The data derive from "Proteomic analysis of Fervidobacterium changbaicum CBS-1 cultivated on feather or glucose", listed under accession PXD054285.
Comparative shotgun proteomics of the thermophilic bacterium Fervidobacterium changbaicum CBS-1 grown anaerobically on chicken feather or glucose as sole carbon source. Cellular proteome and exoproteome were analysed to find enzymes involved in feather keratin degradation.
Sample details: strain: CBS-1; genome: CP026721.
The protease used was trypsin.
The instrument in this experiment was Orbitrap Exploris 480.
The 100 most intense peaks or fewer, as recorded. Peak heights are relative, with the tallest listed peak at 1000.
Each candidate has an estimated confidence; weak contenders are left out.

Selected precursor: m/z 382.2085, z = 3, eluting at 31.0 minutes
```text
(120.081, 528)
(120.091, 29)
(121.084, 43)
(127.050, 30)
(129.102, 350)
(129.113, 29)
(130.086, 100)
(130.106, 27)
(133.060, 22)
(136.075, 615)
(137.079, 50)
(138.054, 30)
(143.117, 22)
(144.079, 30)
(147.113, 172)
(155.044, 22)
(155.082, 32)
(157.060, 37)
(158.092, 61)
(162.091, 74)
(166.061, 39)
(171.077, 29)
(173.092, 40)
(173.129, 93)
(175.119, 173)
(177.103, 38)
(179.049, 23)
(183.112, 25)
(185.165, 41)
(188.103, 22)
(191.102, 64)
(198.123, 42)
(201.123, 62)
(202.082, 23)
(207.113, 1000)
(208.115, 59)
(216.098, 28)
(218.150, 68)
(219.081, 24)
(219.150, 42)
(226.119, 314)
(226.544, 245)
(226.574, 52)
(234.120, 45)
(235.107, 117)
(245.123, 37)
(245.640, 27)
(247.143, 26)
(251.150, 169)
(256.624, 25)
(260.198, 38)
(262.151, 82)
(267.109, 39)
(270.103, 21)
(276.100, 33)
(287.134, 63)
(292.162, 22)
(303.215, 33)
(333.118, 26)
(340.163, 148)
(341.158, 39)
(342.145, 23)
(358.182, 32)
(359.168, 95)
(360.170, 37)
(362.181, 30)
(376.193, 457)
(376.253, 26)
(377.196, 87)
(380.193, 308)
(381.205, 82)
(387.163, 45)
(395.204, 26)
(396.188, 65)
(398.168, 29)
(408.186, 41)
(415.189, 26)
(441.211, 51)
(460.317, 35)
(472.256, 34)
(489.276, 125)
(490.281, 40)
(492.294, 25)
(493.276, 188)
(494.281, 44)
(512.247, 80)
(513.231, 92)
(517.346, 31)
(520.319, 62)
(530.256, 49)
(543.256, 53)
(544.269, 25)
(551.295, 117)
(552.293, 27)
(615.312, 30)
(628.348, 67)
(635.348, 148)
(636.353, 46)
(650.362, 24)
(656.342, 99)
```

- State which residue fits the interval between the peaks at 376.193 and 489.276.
  Observed difference: 113.083. Matching residue: leucine or isoleucine (L/I). Residue mass: 113.084.

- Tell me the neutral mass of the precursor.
  M = (m/z − 1.00728) × 3 = 1143.604 Da.

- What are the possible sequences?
  * IHELYINSR (confidence 99%)

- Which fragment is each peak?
  Imm-R at 129.11, Imm-Y at 136.08, Imm-Y M+1 at 137.08, y1-NH3 at 158.09, y1 at 175.12, y2-NH3 at 245.12, b4++ at 247.14, b2 at 251.15, y2 at 262.15, y3-H2O at 358.18, y3-NH3 at 359.17, y3-NH3 M+1 at 360.17, b3-H2O at 362.18, y3 at 376.19, y3 M+1 at 377.20, b3 at 380.19, y4-NH3 at 472.26, y4 at 489.28, y4 M+1 at 490.28, b4 at 493.28, b4 M+1 at 494.28, int. HELY at 543.26, a5 at 628.35, b5 at 656.34

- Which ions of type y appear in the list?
  y1, y2, y3 and y4.